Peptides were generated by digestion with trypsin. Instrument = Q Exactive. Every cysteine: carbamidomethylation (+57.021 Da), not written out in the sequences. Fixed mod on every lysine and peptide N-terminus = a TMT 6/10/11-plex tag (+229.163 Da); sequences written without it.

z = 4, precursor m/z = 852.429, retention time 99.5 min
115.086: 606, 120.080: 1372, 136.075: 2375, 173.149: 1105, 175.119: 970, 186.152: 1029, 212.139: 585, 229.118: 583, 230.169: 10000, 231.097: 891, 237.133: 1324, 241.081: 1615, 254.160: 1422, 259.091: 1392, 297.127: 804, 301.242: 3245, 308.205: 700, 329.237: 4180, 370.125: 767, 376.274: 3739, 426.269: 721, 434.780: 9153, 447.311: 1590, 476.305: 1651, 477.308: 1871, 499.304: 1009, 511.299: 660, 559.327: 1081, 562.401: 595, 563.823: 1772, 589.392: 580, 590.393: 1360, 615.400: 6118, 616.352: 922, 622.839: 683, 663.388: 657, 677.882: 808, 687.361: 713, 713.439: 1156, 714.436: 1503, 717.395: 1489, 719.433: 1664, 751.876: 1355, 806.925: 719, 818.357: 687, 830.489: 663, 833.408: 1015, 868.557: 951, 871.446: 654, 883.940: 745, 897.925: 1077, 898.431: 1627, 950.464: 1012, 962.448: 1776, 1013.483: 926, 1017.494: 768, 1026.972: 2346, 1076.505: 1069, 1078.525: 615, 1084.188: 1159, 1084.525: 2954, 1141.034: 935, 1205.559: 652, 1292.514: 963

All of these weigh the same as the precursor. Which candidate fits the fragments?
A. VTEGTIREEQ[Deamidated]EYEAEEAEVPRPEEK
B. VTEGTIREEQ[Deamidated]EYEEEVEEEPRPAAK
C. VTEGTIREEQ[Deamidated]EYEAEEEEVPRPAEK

The answer is B.

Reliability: 98%
Peak annotations: 136.075: imm Y; 229.118: int(EV); 230.169: tag ion; 231.097: int(TE); 241.081: int(EE-H2O); 254.160: int(PR); 259.091: int(EE); 301.242: a1; 308.205: y4(2+); 329.237: b1; 376.274: y1; 426.269: y6-NH3(2+); 434.780: y6(2+); 447.311: y2; 499.304: y7(2+); 559.327: b3; 563.823: y8(2+); 615.400: y4; 616.352: b4; 622.839: b9(2+); 677.882: y10(2+); 687.361: b10(2+); 717.395: b5; 751.876: b11(2+); 806.925: y12(2+); 830.489: b6; 833.408: b12(2+); 868.557: y6; 871.446: y13(2+); 897.925: b13(2+); 898.431: b13(2+) M+1; 962.448: b14(2+); 1017.494: y15(2+); 1026.972: b15(2+); 1076.505: b16(2+); 1141.034: b17(2+); 1205.559: b18(2+)